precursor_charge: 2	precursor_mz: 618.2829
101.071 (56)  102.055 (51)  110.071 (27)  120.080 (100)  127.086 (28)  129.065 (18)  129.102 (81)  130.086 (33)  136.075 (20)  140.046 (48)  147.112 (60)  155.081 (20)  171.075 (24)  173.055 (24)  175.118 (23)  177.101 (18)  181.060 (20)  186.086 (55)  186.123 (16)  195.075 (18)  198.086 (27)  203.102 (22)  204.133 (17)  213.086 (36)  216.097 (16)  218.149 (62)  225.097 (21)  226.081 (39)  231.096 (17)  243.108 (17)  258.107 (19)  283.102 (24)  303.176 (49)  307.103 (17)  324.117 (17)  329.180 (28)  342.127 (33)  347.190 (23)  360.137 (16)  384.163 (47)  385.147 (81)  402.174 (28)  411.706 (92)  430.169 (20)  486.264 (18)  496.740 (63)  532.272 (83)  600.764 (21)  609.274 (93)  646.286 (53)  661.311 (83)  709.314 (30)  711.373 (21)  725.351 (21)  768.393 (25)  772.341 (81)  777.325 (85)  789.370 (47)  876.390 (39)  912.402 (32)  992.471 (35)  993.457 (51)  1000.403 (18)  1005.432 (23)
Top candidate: QNGFQEGQEAK - 0.99
PTMs: none; Chemical formula: C51H78N16O20; Peptide ends: one end was not made by the enzyme
Fragment annotation: 147.11 y1, 218.15 y2, 347.19 y3, 532.27 y5, 661.31 y6, 789.37 y7, 993.46 y9, 243.11 b2, 129.10 y1-H2O, 130.09 y1-NH3, 329.18 y3-H2O, 772.34 y7-NH3, 225.10 b2-H2O, 226.08 b2-NH3, 283.10 b3-NH3, 430.17 b4-NH3, 1000.40 b9-H2O, 101.07 a1, 609.27 prec-H2O²⁺, 102.06 Imm-E, 120.08 Imm-F

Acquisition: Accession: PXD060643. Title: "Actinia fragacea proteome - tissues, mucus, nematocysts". In terms of species, the sample is from Actinia fragacea. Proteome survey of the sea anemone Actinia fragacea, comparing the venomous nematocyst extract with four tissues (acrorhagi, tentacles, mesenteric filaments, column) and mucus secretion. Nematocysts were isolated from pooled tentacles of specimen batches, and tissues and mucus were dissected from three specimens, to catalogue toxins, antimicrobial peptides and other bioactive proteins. The sample: extract: SDT buffer protein extract, trypsin digest. The enzyme used for digestion was trypsin. Instrument: Q Exactive HF; fragmentation: HCD.